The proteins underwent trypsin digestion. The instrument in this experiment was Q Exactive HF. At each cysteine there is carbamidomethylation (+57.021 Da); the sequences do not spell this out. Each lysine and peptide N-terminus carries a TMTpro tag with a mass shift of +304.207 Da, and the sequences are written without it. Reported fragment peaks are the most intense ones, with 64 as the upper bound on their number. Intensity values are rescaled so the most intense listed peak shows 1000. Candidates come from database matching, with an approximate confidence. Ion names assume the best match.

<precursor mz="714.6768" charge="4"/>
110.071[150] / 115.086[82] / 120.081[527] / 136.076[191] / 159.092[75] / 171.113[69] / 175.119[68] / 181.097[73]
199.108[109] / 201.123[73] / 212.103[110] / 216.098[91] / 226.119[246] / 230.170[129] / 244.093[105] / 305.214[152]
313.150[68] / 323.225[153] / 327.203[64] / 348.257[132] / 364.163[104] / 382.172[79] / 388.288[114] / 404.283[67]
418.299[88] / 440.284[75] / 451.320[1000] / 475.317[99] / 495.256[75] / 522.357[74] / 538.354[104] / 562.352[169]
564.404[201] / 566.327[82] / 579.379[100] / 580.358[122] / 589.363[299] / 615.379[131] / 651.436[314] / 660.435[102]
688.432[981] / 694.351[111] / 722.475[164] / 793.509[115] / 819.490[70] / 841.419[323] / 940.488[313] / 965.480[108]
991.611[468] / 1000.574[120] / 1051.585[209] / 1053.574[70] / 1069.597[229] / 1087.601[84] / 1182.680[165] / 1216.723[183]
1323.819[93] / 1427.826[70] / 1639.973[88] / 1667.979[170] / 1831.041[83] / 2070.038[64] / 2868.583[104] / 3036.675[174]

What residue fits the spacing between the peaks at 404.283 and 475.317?
Observed difference: 71.034. Matching residue: alanine (A). Residue mass: 71.037.

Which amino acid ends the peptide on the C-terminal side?
K = lysine.

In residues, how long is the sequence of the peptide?
22 residues in total.

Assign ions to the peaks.
m/z 171.113: int. PT-CO
m/z 181.097: int. PT-H2O
m/z 199.108: int. PT
m/z 201.123: int. SL
m/z 212.103: int. PN
m/z 216.098: int. NT
m/z 226.119: int. PQ
m/z 305.214: whole tag
m/z 313.150: int. PNT
m/z 327.203: int. LVN
m/z 404.283: b1
m/z 440.284: int. LLVN
m/z 451.320: y1
m/z 475.317: b2
m/z 495.256: int. PQPTA
m/z 564.404: y2
m/z 589.363: b3
m/z 651.436: y3
m/z 660.435: a4
m/z 688.432: b4
m/z 722.475: y4
m/z 793.509: y5
m/z 991.611: y7
m/z 1000.574: b7
m/z 1069.597: b8-H2O
m/z 1087.601: b8
m/z 1182.680: b9-H2O
m/z 1216.723: y9
m/z 1639.973: b13

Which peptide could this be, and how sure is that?
VANVPNTSLLVNIPQPTAASLK (0.99)